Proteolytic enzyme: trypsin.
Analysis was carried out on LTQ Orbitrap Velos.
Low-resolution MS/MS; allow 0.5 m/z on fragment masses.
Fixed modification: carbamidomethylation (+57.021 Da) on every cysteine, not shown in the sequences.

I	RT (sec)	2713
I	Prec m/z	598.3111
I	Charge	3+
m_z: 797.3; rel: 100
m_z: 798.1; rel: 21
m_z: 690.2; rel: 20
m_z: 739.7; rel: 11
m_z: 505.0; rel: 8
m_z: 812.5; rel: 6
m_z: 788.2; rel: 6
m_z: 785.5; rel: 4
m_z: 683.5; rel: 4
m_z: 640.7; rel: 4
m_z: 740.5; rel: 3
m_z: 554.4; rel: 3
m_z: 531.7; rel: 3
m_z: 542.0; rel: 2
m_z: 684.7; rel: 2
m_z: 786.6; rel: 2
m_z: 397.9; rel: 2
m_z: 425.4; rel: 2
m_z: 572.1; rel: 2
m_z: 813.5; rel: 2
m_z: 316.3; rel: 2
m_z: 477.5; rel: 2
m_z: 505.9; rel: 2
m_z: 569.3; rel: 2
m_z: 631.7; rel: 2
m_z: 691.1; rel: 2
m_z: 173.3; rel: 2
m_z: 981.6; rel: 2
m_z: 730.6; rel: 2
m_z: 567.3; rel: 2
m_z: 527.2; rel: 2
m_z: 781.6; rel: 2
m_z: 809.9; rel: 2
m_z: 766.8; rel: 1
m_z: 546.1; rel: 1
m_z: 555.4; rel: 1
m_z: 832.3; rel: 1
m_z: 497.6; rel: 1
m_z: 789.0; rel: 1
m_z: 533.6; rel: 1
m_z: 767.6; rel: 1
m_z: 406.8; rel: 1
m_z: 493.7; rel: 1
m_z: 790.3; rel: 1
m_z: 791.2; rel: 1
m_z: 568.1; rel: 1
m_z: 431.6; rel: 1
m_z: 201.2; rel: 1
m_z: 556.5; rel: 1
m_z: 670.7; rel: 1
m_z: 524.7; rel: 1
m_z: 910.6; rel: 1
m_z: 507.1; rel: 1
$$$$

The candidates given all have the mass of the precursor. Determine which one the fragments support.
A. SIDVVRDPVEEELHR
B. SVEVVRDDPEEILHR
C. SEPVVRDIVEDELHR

A, sequence SIDVVRDPVEEELHR.

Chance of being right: 0.99
Annotated peaks:
y3	425.4
y8(2+)	505.0
y13(3+)	531.7
y4	554.4
y4 iso1	555.4
y10(2+)	640.7
y5	683.5
y11(2+)	690.2
y12(2+)	739.7
b7	785.5
b7 iso1	786.6
y13-H2O(2+)	788.2
y13(2+)	797.3
y6	812.5
y6 iso1	813.5